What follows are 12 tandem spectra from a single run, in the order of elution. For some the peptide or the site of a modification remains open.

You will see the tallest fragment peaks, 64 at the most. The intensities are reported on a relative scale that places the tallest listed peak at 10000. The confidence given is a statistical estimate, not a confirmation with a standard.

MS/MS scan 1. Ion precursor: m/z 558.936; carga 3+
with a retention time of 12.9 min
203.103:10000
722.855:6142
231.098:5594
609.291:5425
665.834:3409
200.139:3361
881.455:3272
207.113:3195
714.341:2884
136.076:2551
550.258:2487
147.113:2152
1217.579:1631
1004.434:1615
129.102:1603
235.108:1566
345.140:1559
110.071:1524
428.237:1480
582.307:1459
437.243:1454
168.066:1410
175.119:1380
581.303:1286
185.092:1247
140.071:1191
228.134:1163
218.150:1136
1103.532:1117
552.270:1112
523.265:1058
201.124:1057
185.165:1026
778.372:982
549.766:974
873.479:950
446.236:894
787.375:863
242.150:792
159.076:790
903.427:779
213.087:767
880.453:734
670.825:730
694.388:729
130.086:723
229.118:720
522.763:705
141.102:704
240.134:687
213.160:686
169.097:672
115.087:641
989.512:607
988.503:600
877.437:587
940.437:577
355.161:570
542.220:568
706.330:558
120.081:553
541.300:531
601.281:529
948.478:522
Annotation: y1-H2O 129.102, y1-NH3 130.086, y1 147.113, y2-H2O 200.139, y2-NH3 201.124, a2 203.103, b2-H2O 213.087, y2 218.150, internal-NL 228.134, b2 231.098, b3 345.140, y7-H2O^2 428.237, y7^2 437.243, y4 446.236, y9^2 552.270, y10^2 609.291, y11^2 665.834, y12-NH3^2 714.341, y12^2 722.855, y13-H2O^2 778.372, y13^2 787.375, y7 873.479, y8 988.503, y8 iso1 989.512, y9 1103.532, y10 1217.579
Interpretation: TENLNDDEK[Carbamidomethyl]LNNAK
Estimated confidence: likely, 70%

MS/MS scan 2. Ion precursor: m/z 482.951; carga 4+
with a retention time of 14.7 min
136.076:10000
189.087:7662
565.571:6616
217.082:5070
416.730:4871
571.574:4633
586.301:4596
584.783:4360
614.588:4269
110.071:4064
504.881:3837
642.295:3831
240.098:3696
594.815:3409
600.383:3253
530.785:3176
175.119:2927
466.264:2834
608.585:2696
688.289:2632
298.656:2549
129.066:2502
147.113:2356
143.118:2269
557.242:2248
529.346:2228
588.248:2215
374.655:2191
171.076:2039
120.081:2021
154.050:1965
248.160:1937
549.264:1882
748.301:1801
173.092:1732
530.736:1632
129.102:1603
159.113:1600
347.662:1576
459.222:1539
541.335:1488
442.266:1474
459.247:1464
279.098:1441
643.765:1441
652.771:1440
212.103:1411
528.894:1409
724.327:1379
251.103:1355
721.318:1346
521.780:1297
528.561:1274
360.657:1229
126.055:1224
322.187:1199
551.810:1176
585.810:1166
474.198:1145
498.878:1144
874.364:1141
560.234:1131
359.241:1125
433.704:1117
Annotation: immonium H 110.071, immonium F 120.081, y1 175.119, a2 189.087, b2 217.082, y4^2 298.656, y2 322.187, y3 459.247, y12^3 504.881, y13^3 528.561, y13^3 iso1 528.894, y8^2 530.736, y14^3 571.574, y9^2 588.248, y15^3 614.588, y10-H2O^2 643.765, y10^2 652.771, y11^2 688.289, y12-NH3^2 748.301, y6 874.364
Interpretation: SEEAHAEDSVM[Dioxidation]DHHFR
Estimated confidence: probable, 90%
Organism: Homo sapiens | Order not fixed by the main ion series: S9-V10, M11-D12

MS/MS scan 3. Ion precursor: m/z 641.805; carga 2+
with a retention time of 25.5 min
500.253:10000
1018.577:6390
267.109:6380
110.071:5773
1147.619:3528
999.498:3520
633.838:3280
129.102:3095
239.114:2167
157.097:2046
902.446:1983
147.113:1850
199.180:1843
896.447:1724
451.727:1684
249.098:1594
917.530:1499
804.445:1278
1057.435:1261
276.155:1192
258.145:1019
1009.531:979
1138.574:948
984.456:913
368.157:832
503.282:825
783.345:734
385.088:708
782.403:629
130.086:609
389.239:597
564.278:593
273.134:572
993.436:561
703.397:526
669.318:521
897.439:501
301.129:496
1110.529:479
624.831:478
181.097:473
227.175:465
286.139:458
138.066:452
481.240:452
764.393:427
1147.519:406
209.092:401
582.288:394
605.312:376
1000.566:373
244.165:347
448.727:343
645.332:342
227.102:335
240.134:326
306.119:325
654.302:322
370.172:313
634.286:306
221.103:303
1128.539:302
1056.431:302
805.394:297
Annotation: none
Interpretation: unassigned

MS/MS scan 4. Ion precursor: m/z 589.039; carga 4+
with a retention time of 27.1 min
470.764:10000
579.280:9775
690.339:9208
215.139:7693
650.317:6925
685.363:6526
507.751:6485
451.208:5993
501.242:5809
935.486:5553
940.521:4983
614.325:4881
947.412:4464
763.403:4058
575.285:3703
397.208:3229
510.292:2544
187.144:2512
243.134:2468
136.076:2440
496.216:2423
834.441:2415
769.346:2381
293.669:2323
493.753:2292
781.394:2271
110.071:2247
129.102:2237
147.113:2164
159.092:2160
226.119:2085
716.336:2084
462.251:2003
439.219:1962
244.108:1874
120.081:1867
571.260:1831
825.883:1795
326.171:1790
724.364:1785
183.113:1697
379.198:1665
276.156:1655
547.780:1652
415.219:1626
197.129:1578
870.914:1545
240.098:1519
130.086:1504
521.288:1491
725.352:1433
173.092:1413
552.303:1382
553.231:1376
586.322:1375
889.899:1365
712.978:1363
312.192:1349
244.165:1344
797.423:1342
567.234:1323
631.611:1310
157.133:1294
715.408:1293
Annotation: immonium H 110.071, y1-H2O 129.102, y1-NH3 130.086, immonium Y 136.076, y1 147.113, y2 276.156, y3 439.219, b4 501.242, y4 552.303, b5 614.325, b6 685.363, y12-H2O^2 769.346, y13-H2O^2 825.883
Interpretation: DRTQIAIC[Carbamidomethyl]P[Oxidation]NNHEVHIYEK
Estimated confidence: unlikely, 15%
Other possibilities: DRTQIAIC[Carbamidomethyl]PNNH[Oxidation]EVHIYEK - unlikely, 5%; DRTQIAIC[Carbamidomethyl]PNNHEVH[Oxidation]IYEK - unlikely, 5%
Positional isomers that this scan does not fully resolve.

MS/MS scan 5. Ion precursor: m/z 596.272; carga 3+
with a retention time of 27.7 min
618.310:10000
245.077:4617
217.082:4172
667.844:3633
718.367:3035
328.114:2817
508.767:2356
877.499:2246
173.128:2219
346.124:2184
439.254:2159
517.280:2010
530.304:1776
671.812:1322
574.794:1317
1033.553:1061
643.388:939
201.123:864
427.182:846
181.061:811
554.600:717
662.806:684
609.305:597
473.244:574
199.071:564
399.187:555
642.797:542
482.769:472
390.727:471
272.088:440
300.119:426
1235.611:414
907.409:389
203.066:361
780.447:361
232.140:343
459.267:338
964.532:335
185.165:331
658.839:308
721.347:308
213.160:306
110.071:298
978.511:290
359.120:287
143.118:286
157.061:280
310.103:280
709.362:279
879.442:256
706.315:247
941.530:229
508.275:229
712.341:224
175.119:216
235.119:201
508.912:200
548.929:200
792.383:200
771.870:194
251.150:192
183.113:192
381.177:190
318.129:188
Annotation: none
Interpretation: unidentified

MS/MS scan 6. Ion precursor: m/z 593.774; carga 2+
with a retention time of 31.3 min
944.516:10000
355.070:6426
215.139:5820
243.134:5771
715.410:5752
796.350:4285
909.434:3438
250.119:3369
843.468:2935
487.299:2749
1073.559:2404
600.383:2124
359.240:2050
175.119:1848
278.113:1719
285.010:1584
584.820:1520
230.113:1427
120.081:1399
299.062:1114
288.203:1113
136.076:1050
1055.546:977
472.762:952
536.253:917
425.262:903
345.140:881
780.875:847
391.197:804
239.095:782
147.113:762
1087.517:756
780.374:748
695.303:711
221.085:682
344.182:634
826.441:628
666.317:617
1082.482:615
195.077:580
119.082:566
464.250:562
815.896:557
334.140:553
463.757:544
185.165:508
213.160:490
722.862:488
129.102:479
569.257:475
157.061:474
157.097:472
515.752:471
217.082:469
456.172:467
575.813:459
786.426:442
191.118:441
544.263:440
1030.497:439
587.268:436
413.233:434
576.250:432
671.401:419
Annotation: immonium Y 136.076, y1 175.119, a2 250.119, b2 278.113, y2 288.203, b3 391.197, y5 695.303, y6 796.350, y7 909.434
Interpretation: NYITM[Dioxidation]DELR
Estimated confidence: probable, 90%
Organism: Homo sapiens | Order not fixed by the main ion series: N1-Y2, M5-E7

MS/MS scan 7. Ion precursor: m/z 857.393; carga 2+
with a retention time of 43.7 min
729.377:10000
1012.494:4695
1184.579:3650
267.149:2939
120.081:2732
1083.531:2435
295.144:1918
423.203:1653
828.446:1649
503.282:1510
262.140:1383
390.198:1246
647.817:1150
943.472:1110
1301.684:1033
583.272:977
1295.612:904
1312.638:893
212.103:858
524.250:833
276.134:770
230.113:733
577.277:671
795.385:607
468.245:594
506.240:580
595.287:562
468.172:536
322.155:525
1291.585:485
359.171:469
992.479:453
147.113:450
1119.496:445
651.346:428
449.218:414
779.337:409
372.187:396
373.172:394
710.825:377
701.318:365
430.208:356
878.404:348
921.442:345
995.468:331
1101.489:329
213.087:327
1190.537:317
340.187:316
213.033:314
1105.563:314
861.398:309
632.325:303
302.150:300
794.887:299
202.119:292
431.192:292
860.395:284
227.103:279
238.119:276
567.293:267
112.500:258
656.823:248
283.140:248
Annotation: none
Interpretation: unknown

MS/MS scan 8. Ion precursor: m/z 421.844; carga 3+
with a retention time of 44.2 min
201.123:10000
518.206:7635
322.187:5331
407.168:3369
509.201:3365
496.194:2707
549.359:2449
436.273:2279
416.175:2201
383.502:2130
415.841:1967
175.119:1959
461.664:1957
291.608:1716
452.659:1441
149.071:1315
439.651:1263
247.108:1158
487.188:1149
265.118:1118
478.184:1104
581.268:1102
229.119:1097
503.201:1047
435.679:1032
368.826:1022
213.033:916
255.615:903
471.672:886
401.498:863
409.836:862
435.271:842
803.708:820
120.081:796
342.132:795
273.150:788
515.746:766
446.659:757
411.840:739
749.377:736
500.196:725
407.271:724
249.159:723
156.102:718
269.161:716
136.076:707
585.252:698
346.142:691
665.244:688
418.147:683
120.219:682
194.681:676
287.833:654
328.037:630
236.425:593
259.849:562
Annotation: immonium F 120.081, y1 175.119, a2 201.123, b2 229.119, y2 322.187, y10^3 383.502, precursor-H2O^3 415.841, precursor-H2O^3 iso1 416.175, y7^2 418.147, y8-H2O^2 452.659, y8^2 461.664, y9-H2O^2 509.201, y9^2 518.206, y5 581.268, b6-H2O 665.244
Interpretation: DIISDTSGDFR plus a calcium ion in place of two protons (+37.947 Da), site not determined
Estimated confidence: probable, 90%

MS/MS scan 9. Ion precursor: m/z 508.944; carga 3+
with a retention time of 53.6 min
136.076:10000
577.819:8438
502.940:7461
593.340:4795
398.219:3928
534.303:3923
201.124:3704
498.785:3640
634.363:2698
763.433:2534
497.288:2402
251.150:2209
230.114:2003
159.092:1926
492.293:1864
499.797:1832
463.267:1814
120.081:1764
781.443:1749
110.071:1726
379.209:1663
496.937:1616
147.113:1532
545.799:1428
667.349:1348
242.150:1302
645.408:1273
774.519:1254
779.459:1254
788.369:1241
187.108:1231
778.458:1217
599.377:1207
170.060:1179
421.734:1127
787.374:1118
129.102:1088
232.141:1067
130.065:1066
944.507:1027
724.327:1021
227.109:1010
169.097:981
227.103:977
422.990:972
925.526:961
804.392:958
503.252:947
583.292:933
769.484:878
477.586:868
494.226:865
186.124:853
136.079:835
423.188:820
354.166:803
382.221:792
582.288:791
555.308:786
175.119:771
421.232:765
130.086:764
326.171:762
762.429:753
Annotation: immonium F 120.081, y1 175.119, internal-IS 201.124, a2 230.114, y2 232.141, b3-NH3 354.166, y3 379.209, y7^2 463.267, y4 492.293, y8^2 498.785, precursor-H2O^3 502.940, y9^2 534.303, y10^2 577.819, b6-H2O 582.288, y5 593.340, y11^2 634.363, b12-NH3^2 667.349, y6 778.458, y7 925.526
Interpretation: QEISAAFK[Carbamidomethyl]TLFGR
Estimated confidence: likely, 75%

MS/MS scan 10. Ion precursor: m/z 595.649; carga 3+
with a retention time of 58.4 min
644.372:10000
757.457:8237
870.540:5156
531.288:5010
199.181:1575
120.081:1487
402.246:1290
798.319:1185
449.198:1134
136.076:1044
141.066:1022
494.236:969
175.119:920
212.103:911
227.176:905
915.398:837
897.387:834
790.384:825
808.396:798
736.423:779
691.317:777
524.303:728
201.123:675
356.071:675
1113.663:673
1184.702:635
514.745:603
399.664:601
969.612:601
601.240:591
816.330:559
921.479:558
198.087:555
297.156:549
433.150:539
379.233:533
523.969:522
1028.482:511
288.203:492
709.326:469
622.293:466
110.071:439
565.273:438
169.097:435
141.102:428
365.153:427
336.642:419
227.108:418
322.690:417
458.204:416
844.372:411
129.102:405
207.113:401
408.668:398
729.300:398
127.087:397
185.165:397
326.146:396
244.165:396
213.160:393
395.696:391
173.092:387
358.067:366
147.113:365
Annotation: y1 175.119, internal-VI-CO 185.165, internal-IL-CO 199.181, internal-VI 213.160, internal-IL 227.176, y2 288.203, y5^2 322.690, y6^2 379.233, y3 402.246, y4 531.288, b6 601.240, y5 644.372, b8 729.300, y6 757.457, b9-H2O 798.319, b9 816.330, y7 870.540, b10-H2O 897.387, b10 915.398, y8 969.612, b11 1028.482, y10 1113.663, y11 1184.702
Interpretation: AC[Carbamidomethyl]ANP[Oxidation]AAGSVILLENLR
Estimated confidence: unlikely, 35%

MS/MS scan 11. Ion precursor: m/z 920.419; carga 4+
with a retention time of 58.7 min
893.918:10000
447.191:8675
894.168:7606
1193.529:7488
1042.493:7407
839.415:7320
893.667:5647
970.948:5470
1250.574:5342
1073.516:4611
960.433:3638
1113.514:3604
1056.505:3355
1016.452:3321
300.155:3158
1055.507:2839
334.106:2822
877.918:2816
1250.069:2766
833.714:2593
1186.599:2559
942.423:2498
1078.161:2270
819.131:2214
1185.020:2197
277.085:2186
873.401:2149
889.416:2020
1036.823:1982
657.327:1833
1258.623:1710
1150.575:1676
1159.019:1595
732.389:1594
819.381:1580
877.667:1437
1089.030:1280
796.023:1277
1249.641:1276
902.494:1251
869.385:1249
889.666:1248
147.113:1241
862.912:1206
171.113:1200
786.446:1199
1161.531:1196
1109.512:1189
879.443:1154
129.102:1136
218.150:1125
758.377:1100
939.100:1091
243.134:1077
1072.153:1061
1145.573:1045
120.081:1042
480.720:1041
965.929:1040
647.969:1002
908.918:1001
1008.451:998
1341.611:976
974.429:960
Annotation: immonium F 120.081, y1-H2O 129.102, y1 147.113, b2 171.113, y2 218.150, b3 300.155, internal-GEM[Oxidation] 334.106, b4 447.191, b6 657.327, y7 732.389, b7 758.377, y23^3 869.385, b8 873.401, y9 902.494, b9-H2O 942.423, b9 960.433, y26^3 974.429, b10-H2O 1055.507, b10-H2O iso1 1056.505, b10 1073.516, y29^3 1078.161, y20^2 1109.512, b21^2 1159.019, b11 1186.599
Interpretation: IGEM[Oxidation]PLTDSILC[Carbamidomethyl]DGLTDAFHNC[Carbamidomethyl]HM[Dioxidation]GITAENVAK
Estimated confidence: unlikely, 35%

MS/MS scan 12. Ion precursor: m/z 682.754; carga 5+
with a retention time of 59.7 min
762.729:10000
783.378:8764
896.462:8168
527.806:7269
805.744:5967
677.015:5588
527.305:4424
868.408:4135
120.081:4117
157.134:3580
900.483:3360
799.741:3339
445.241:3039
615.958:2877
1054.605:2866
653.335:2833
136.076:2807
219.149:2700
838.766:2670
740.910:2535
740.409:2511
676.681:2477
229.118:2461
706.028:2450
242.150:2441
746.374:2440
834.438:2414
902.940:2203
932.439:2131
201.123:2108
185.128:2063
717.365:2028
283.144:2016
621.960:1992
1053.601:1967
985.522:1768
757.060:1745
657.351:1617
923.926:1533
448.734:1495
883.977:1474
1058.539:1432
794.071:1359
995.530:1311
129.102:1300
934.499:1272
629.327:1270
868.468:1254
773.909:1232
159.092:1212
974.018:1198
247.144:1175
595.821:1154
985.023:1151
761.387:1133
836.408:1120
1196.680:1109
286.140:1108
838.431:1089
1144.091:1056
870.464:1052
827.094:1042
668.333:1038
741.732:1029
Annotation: immonium F 120.081, y1-H2O 129.102, internal-VEG 286.140, y5 445.241, b8^2 448.734, y20^3 706.028, y22^3 762.729, b7 783.378, y23^3 805.744, y16^2 834.438, y24^3 838.766, a8 868.468, y17^2 883.977, b8 896.462, y18^2 934.499, y19^2 985.023, y19^2 iso1 985.522, b9 995.530, y20^2 1058.539
Interpretation: VIHDNFGIVEGLM[Oxidation]TTVHAITATQK[Carbamidomethyl]TVDGPSGK
Estimated confidence: unlikely, 15%
Other possibilities: VIHDNFGIVEGLM[Oxidation]TTVH[Carbamidomethyl]AITATQKTVDGPSGK - unlikely, 10%
Positional isomers that this scan does not fully resolve.

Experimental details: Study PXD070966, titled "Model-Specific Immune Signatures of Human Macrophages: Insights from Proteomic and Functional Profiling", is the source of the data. The sample was sourced from Homo sapiens. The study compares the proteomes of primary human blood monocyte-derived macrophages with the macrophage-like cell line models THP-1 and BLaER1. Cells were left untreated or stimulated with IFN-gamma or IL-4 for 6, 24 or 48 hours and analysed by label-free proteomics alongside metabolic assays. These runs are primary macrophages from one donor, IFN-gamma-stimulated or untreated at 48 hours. Sample conditions: material: PBMC-derived macrophages; treatment: IFN-gamma; dose: 10 ng/mL; time: 48 h; medium: RPMI-1640 with 5% human serum and M-CSF. Digest: trypsin. Spectra were acquired by HCD fragmentation; the instrument was Orbitrap Exploris 480.